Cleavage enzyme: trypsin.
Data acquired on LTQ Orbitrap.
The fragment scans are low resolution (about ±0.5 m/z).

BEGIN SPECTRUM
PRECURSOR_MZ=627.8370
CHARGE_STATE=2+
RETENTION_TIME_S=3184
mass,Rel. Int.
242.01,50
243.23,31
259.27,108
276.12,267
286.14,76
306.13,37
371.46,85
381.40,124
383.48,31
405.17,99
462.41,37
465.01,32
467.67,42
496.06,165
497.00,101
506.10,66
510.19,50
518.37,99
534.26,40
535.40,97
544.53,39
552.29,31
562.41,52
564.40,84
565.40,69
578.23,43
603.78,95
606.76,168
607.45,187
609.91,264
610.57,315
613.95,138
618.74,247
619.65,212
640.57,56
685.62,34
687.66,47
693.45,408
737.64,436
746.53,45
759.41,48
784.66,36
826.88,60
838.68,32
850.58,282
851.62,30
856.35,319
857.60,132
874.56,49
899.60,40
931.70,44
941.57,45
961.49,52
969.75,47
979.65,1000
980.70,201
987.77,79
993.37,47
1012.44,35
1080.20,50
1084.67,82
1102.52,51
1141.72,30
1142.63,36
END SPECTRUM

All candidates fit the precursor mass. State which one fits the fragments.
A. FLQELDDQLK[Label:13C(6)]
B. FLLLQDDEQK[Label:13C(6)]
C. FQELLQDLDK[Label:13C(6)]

Option C. Matches among the b and y ions: 4 for A, 2 for B and 12 for C.

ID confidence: confident
Matched peaks: 259.27: b2-NH3; 276.12: b2; 381.40: y3; 405.17: b3; 496.06: y4; 518.37: b4; 607.45: y5-NH3; 618.74: precursor-H2O(2+); 737.64: y6; 759.41: b6; 850.58: y7; 851.62: y7 iso1; 857.60: b7-NH3; 874.56: b7; 979.65: y8; 980.70: y8 iso1; 987.77: b8; 1084.67: b9-H2O; 1102.52: b9